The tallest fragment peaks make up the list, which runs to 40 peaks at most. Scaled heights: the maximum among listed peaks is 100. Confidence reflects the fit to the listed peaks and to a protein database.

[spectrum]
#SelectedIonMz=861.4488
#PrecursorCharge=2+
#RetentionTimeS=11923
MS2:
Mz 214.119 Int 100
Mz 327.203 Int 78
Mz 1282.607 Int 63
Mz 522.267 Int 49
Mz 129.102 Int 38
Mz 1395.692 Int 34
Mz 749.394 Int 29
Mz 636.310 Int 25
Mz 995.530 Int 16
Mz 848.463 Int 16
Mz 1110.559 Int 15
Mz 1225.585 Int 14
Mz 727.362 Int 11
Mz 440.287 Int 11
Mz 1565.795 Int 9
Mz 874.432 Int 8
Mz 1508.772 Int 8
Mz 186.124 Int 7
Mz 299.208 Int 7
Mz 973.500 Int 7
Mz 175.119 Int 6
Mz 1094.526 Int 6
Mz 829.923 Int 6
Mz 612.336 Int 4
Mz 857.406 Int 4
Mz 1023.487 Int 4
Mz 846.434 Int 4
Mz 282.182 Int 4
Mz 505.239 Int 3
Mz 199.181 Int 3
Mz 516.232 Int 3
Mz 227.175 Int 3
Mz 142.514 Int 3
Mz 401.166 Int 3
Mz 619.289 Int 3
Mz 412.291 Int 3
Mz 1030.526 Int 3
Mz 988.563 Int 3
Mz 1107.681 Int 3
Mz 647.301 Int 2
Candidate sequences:
1) [Carbamidomethyl]-VGLLGDDFVLNPSYR (confidence 85%)
Calculated monoisotopic mass: 1720.8784 Da; Precursor error: +2.7 ppm; Intensity explained: 93%; Backbone bonds with an ion: 12 of 14; Neutral mass: 1720.883 Da; Stretches of unproven order: P12-Y14
Fragment ions:
214.12: b2
327.20: b3
1282.61: y11
522.27: y4
129.10: a1
1395.69: y12
749.39: y6
636.31: y5
995.53: y8
848.46: y7
1110.56: y9
1225.59: y10
727.36: b7
440.29: b4
1565.80: y14
874.43: b8
1508.77: y13
186.12: a2
299.21: a3
973.50: b9
175.12: y1
612.34: b6
846.43: a8
505.24: y4-NH3
199.18: int. LL-CO
227.18: int. LL
401.17: int. LGDD
619.29: y5-NH3
412.29: a4

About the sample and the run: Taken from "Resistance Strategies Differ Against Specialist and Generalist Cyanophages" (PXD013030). Sample conditions: organism: Synechococcus; treatment: cyanophage infection. Proteins were proteolysed with trypsin. Run on Q Exactive, fragmented with HCD.